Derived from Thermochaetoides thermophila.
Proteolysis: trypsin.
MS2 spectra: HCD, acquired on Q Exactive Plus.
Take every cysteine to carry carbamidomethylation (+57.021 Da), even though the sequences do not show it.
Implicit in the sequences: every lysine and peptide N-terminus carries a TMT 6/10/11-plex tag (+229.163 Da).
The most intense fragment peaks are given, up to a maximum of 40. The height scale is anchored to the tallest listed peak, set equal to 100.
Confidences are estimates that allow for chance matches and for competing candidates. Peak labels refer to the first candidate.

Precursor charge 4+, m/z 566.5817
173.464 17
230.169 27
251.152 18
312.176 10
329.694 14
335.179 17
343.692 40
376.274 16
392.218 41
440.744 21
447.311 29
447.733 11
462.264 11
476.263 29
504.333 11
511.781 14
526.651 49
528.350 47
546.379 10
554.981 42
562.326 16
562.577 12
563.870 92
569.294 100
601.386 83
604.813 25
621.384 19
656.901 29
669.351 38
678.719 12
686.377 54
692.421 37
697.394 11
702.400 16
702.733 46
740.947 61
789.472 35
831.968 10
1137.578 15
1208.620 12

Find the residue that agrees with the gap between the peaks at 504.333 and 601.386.
It works out to 97.053, which fits proline (P) (residue mass 97.053).

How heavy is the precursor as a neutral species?
Using (m/z − 1.00728) × 4, the mass is 2262.298 Da.

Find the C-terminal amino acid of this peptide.
Lysine (K).

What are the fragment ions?
mz,ion
230.169,whole tag
251.152,b2++
335.179,b4-NH3++
343.692,b4++
376.274,y1+
392.218,b5++
440.744,b6++
447.311,y2+
476.263,b7++
504.333,y3+
511.781,b8++
526.651,y12+++
528.350,y6++
554.981,b12+++
562.326,precursor-NH3++++
562.577,precursor-NH3++++ isotope
563.870,y7++
569.294,b9++
601.386,y4+
604.813,b10++
621.384,y8++
656.901,y9++
669.351,b4-NH3+
686.377,b4+
692.421,y10++
740.947,y11++
789.472,y12++
831.968,b12++
1137.578,b9+
1208.620,b10+

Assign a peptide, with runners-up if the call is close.
RDANPPAADAPKPGAK
Estimated confidence: confident

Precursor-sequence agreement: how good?
m/z calculated: 566.5836. Resulting error: -3.4 ppm.